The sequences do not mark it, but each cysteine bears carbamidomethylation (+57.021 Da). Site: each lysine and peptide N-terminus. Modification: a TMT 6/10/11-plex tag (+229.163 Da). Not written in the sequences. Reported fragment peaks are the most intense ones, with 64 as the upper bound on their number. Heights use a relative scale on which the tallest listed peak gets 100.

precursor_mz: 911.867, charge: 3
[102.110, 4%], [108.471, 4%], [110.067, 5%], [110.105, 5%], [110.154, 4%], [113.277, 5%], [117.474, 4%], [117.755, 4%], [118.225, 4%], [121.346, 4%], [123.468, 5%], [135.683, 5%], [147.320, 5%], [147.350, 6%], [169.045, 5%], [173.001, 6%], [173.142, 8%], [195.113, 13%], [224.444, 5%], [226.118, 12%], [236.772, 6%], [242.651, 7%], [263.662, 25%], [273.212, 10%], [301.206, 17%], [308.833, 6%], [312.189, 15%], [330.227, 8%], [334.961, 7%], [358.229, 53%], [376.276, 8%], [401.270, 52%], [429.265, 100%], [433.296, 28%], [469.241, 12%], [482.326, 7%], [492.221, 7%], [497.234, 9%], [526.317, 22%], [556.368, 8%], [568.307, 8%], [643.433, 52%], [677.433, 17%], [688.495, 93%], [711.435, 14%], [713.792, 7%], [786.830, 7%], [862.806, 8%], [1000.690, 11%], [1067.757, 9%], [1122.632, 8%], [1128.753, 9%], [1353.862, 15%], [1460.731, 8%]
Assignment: AGAPPPSGSAVSTAPQQKPIGK
Confidence: fairly high, 90%
Mods: only the fixed ones
Chemical formula: C113[13C]12H208N29[15N]3O35
Calculated monoisotopic mass: 2732.5793 Da
Explained intensity: 57%
Backbone bonds with an ion: 10 of 21
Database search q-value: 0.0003
Protein: SRSF protein kinase 2 (SRPK2, P78362)
Species: Homo sapiens
Residues the ladder does not order: P5-A14, P15-Q16, P19-I20
Peak assignments:
195.113  int PP
226.118  int PQ
273.212  a1
301.206  b1
358.229  b2
376.276  y1
401.270  a3
429.265  b3
433.296  y2
497.234  int PPSGSA
526.317  b4
556.368  y6-NH3 2+
643.433  y4
677.433  y8 2+
711.435  int PQQK
1000.690  y5
1128.753  y6
1353.862  y8

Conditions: The sample comes from Homo sapiens. The study measures time-resolved protein secretion of the hepatocyte cell lines HepG2 and HepaRG after acute-phase stimulation with IL1b or IL6, using short serum-free collection windows over several days. It also tests ADAM and matrix metalloprotease inhibitors, such as TAPI-0, for their effect on cell surface shedding. Samples were multiplexed with TMT labels. Experimental condition: material: secretome (cell culture supernatant). Peptides were produced with trypsin as the protease. For these measurements the instrument was Q Exactive.